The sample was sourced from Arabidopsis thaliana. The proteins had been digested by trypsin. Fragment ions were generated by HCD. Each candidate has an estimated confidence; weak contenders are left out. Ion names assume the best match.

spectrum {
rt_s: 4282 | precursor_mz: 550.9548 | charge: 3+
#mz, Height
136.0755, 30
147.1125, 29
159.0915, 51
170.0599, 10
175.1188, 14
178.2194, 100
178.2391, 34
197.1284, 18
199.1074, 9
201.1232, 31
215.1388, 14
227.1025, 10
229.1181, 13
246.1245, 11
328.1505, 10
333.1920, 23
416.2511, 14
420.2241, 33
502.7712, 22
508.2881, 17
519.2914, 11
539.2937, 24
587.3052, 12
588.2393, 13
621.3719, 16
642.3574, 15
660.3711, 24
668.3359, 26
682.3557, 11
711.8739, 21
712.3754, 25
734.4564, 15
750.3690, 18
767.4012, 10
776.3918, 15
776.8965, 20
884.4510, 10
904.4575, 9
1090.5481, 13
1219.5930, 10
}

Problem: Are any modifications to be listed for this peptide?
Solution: No, none.

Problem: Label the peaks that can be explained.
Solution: 136.08 is imm(Y) | 147.11 is y1 | 159.09 is imm(W) | 201.12 is a2 | 229.12 is b2 | 333.19 is y2 | 420.22 is y3 | 519.29 is y4 | 682.36 is y5 | 711.87 is y12++ | 712.38 is y12++ 13C | 767.40 is b7 | 776.39 is y13++ | 776.90 is y13++ 13C | 884.45 is y7

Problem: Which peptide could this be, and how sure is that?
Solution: VELRPGDTTYVSWK (99%)

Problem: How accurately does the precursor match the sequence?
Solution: Using the theoretical m/z of 550.9544, one obtains an error of +0.8 ppm.

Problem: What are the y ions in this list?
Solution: y1, y2, y3, y4, y5, y7, y12 and y13.

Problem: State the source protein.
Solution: Ubinuclein-1 (UBN1, Q8RX78), residues 34 to 47 (not unique: other genes encoding it, 4).